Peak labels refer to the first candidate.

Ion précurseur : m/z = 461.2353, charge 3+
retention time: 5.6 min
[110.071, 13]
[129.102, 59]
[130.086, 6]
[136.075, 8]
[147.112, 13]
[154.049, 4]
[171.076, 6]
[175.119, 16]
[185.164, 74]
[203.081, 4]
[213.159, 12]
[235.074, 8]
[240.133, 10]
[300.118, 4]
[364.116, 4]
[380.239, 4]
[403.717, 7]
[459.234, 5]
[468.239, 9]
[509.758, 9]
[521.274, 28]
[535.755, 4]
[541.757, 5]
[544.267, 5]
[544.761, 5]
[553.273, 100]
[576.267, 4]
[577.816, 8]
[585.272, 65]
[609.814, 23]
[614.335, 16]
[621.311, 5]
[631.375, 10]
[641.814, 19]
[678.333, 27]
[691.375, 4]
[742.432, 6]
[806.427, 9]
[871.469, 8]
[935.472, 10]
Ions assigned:
553.27 y10-CH4SO²⁺
185.16 a2
585.27 y10²⁺
678.33 y6
609.81 y11-CH4SO²⁺
641.81 y11²⁺
614.34 y6-CH4SO
175.12 y1
213.16 b2
935.47 y8
468.24 y8²⁺
806.43 y7
509.76 y9-CH4SO²⁺
235.07 int SM[Oxidation]
871.47 y8-CH4SO
403.72 y7²⁺
742.43 y7-CH4SO
541.76 y9²⁺
621.31 y5
459.23 y8-H2O²⁺
576.27 b5
364.12 int SM[Oxidation]E
Top candidate: VISM[Oxidation]EKGGNM[Oxidation]KR (very strong)
Elemental formula: C55H100N18O19S2
Precursor mass error: -0.9 ppm
Share of listed intensity explained: 69%
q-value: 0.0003
Neutral mass: 1380.684 Da

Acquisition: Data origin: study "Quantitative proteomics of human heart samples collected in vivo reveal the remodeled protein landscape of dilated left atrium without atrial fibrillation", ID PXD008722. Organism(s): Homo sapiens. Recorded for this sample: material: right atrium biopsy; clinical group: mitral valve regurgitation; fraction: 12. The digesting enzyme was trypsin. Spectra were acquired by HCD fragmentation; the instrument was Q Exactive.